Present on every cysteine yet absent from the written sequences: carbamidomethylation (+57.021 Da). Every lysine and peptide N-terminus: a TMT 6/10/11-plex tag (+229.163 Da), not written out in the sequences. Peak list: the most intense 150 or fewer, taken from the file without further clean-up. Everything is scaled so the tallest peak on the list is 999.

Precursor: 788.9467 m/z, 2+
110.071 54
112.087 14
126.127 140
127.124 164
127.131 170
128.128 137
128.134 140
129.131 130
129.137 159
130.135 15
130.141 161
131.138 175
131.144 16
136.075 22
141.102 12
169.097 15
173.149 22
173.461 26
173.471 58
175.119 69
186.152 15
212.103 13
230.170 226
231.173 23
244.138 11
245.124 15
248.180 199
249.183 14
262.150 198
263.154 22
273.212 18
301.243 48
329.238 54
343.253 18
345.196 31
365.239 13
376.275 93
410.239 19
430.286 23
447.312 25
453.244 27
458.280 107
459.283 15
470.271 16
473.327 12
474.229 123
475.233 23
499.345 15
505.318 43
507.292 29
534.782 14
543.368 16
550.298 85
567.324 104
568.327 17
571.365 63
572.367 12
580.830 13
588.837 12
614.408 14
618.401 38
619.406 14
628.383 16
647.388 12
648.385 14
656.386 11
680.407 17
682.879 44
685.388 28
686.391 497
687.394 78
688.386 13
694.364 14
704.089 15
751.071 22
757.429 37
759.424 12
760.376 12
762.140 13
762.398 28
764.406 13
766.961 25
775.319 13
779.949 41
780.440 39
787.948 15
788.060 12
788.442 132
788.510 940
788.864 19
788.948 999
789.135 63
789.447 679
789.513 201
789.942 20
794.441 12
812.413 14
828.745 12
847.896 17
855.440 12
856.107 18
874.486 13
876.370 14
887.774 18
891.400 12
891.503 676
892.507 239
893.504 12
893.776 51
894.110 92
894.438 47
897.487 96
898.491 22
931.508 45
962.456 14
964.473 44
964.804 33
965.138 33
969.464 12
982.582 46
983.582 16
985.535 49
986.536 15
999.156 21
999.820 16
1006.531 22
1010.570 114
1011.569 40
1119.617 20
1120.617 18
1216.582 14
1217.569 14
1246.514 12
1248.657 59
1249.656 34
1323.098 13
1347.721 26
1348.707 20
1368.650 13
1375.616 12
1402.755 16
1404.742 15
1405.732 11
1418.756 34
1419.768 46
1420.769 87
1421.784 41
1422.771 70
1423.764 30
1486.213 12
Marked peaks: 175.119: y1 +R | 470.271: y4 +PPT | 567.324: y5 +P | 680.407: y6 +L | 891.503: y8 +PN | 1006.531: y9 +D | 1119.617: y10 +L | 1248.657: y11 +E | 329.238: b1 +V | 458.280: b2 +E | 571.365: b3 +L | 686.391: b4 +D | 897.487: b6 +PN | 1010.570: b7 +L | 453.244: y4-NH3 | 550.298: y5-NH3 | 301.243: a1 | 430.286: a2 | 543.368: a3 | 982.582: a7 | 779.949: precursor-H2O++ | 780.440: precursor-NH3++ | 788.948: precursor++ | 212.103: int. PN | 112.087: imm. R-NH3 | 230.170: intact tag | 126.127: reporter | 127.124: reporter | 127.131: reporter | 128.128: reporter | 128.134: reporter | 129.131: reporter | 129.137: reporter | 130.135: reporter | 130.141: reporter | 131.138: reporter | 131.144: reporter | 231.173: intact tag 13C | 459.283: b2 13C | 568.327: y5 13C | 572.367: b3 13C | 687.394: b4 13C | 789.447: precursor++ 13C | 789.942: precursor++ 13C2 | 892.507: y8 13C | 893.504: y8 13C2 | 898.491: b6 13C | 983.582: a7 13C | 1011.569: b7 13C | 1120.617: y10 13C | 1249.656: y11 13C
Candidates:
1. VELDPNLPPPTR (confidence 0.99)
Modified residues: only the fixed ones | Elemental formula: C68[13C]4H118N17[15N]O21 | Calculated mass: 1575.8823 Da | Precursor error: -2.2 ppm | Bond coverage: 8 of 11 | Organism: Chaetomium thermophilum | Residues whose order the peaks leave open: P5-N6, P9-T11

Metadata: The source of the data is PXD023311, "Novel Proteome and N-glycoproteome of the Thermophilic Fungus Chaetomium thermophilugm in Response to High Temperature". The sample was obtained from Thermochaetoides thermophila. Conditions of this sample: strain: CGMCC 3.17990; material: mycelium; medium: CCM medium; time: 3 days growth; temperature: 30, 50 and 55 °C mixed in one TMT set; fraction: 15. The peptides come from proteins digested with trypsin. Recorded with HCD fragmentation (instrument: Q Exactive Plus).